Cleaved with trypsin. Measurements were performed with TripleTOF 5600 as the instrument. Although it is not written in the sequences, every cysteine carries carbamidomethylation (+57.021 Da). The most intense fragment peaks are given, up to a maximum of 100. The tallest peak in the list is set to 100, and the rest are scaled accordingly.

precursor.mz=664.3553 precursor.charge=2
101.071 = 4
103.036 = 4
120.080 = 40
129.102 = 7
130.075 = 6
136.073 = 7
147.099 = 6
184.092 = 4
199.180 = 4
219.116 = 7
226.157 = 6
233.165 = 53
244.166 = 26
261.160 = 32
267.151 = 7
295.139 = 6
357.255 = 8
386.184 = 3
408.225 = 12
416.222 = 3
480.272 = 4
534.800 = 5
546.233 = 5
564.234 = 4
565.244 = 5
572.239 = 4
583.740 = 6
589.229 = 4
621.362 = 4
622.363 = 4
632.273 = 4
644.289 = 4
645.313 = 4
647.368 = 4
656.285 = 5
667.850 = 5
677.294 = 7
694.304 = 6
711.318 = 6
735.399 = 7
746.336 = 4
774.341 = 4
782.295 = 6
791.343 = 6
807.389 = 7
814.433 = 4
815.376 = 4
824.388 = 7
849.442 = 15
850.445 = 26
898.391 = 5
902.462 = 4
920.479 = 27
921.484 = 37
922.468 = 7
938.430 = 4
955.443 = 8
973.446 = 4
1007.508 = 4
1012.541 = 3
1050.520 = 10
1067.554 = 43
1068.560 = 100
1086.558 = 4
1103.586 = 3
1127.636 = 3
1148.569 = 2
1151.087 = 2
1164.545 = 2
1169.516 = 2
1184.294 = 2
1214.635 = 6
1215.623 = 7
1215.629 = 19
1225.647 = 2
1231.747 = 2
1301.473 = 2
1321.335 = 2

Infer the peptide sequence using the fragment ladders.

The 2+ precursor at m/z 664.3553 corresponds to a neutral mass of 1326.696 Da.

The y ladder begins at 19.018 (water plus a proton) and is read from the C-terminus:
y2 244.166: +225.148 = possibly K + P
y3 357.255: +113.089 = L/I
y5 621.362: +264.107 = possibly T + Y
y6 735.399: +114.037 = N
y7 849.442: +114.043 = N
y8 920.479: +71.037 = A
y9 1067.554: +147.075 = F
y10 1214.635: +147.081 = F
Delta (MH+ - last y): 113.07 = L/I

We read the b series from the N-terminus, starting from a proton (1.007):
b2 261.160: +260.153 = possibly F + L/I
b3 408.225: +147.065 = F

Partial sequence: LFFANN{264.107}L{225.148}. Each L may be isoleucine.

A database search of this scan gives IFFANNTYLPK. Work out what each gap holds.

264.107 = TY (calculated 264.111)
225.148 = PK (calculated 225.148)
Whole peptide: calculated 1326.697 Da, measured 1326.696.

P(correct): 99%
Matched peaks: 120.080 is immonium F, 129.102 is y1-H2O, 136.073 is immonium Y, 226.157 is y2-H2O, 233.165 is a2, 244.166 is y2, 261.160 is b2, 357.255 is y3, 408.225 is b3, 416.222 is y7-H2O^2, 621.362 is y5, 735.399 is y6, 849.442 is y7, 902.462 is y8-H2O, 920.479 is y8, 1050.520 is y9-NH3, 1067.554 is y9, 1214.635 is y10